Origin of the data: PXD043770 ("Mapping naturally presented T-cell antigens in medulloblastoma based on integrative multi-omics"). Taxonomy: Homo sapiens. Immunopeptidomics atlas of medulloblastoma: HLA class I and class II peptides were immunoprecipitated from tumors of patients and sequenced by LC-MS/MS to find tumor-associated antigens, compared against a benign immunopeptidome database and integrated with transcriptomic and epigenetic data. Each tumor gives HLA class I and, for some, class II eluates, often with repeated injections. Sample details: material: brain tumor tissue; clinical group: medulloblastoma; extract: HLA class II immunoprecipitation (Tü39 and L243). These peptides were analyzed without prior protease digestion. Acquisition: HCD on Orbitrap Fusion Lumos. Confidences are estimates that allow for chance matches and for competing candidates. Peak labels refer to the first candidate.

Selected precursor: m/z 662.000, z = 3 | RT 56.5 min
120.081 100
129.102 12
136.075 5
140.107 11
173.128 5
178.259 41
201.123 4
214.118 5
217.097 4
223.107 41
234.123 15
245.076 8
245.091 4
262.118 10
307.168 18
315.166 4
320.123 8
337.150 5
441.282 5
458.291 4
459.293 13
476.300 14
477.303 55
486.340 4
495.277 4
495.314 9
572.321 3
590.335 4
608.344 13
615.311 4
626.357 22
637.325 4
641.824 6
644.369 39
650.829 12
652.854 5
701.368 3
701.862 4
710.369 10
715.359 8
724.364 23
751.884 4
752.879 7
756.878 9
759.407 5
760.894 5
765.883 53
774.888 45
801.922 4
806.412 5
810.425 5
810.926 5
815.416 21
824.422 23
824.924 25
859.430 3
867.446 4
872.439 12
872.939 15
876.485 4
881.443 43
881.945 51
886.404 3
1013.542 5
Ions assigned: y2 223.11, y3 337.15, y13(2+) 756.88, b2 245.08, b7 876.49, b8 1013.54, b10(2+) 615.31, b11(2+) 650.83, b12(2+) 724.36, b13(2+) 774.89, b14(2+) 824.42, b15(2+) 881.44, y3-NH3 320.12, b11-H2O(2+) 641.82, b12-H2O(2+) 715.36, b13-H2O(2+) 765.88, b14-H2O(2+) 815.42, b15-H2O(2+) 872.44, int. TV-CO 173.13, int. TV 201.12, int. VN 214.12, int. NF-CO 234.12, int. NF 262.12, int. TVN 315.17, immonium F 120.08, immonium Y 136.08, b14(2+)+i 824.92, b15-H2O(2+)+i 872.94, b15(2+)+i 881.95
Putative peptide: EDVKKLYHSEAFTVNFG (prob. 0.99)
Mods: none | Calculated monoisotopic mass: 1982.9738 Da | Bonds covered: 10 of 16 | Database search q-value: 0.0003 | From protein: Alpha-1-antitrypsin (SERPINA1, P01009) | Taxon: Homo sapiens | Neutral mass: 1982.978 Da | Order not shown by the fragments: E1-D2, V3-K4, K5-Y7, S9-E10, F16-G17